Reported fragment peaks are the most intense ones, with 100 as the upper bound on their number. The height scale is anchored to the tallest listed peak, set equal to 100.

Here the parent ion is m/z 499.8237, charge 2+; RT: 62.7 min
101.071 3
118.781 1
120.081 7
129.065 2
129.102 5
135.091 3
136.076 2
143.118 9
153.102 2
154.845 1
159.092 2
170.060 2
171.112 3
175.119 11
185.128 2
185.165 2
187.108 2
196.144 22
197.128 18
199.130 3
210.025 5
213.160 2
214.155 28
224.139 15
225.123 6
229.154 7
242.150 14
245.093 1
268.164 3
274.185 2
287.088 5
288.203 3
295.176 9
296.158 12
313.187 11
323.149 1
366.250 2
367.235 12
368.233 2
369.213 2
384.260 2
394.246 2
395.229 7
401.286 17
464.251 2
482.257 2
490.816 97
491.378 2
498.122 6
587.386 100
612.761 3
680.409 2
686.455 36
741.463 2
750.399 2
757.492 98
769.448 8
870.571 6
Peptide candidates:
#1 QLAVSVILR	very high
Modified residues: none
Calculated mass: 997.6284 Da
Error: +4.4 ppm
Intensity explained: 79%
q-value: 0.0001
Observed mass: 997.633 Da
Peptide ends: one end was not made by the enzyme
Annotation:
- y1, 175.119
- y2, 288.203
- y3, 401.286
- y5, 587.386
- y6, 686.455
- y7, 757.492
- y8, 870.571
- b2, 242.150
- b3, 313.187
- y3-NH3, 384.260
- b2-H2O, 224.139
- b2-NH3, 225.123
- b3-H2O, 295.176
- b3-NH3, 296.158
- b4-H2O, 394.246
- b4-NH3, 395.229
- b5-NH3, 482.257
- a1, 101.071
- a2, 214.155
- precursor-H2O++, 490.816
- AV-CO internal, 143.118
- AV internal, 171.112
- LA internal, 185.128
- VI-CO internal, 185.165
- VS internal, 187.108
- VI internal, 213.160

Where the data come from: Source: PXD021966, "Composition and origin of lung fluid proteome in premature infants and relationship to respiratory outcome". The sample was obtained from Homo sapiens. Digestion enzyme: trypsin. Peptides were fragmented with HCD and the spectra were recorded on Q Exactive.